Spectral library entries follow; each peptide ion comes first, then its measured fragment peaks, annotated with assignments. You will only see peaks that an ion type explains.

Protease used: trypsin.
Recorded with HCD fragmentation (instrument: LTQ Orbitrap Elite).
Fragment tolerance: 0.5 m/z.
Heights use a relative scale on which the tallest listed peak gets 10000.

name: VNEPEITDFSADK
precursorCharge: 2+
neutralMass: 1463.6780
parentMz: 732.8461
ions:
  129.11: 689  # y1-H2O+
  147.10: 843  # y1+
  186.09: 983  # a2+
  197.07: 1425  # b2-NH3+
  214.14: 6255  # b2+
  262.15: 934  # y2+
  315.15: 1134  # a3+ or y3-H2O+
  326.15: 2299  # b3-NH3+
  343.19: 2717  # b3+
  420.21: 1356  # y4+
  561.98: 4712  # y10++
  567.42: 2546  # y5+
  568.28: 1021  # y5+ iso1
  682.31: 1407  # y6+
  783.39: 3657  # y7+
  784.41: 991  # y7+ iso1
  870.47: 876  # a8+
  896.49: 2228  # y8+
  897.54: 1164  # y8+ iso1
  1025.52: 1774  # y9+
  1026.47: 956  # y9+ iso1
  1122.59: 10000  # y10+
  1123.53: 4773  # y10+ iso1
  1233.58: 719  # y11-H2O+
  1251.61: 676  # y11+
  1290.66: 1227  # a12+
How sure: very strong, 99%